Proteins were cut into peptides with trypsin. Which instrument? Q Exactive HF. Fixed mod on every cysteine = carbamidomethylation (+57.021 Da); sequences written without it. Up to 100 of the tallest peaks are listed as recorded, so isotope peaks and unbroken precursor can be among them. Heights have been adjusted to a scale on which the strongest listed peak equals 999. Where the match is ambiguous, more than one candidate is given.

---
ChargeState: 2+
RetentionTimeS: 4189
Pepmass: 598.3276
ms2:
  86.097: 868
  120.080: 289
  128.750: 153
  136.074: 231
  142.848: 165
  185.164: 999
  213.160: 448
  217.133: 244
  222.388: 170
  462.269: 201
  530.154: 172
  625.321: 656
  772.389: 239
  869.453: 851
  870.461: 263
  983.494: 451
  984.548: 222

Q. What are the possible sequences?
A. {"LVNPFYSSLR": "99%"}

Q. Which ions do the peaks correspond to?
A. y4 462.269 | y5 625.321 | y6 772.389 | y7 869.453 | y8 983.494 | b2 213.160 | a2 185.164 | Imm-L/I 86.097 | Imm-F 120.080 | Imm-Y 136.074 | y7 13C 870.461

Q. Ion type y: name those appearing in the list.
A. y4, y5, y6, y7 and y8.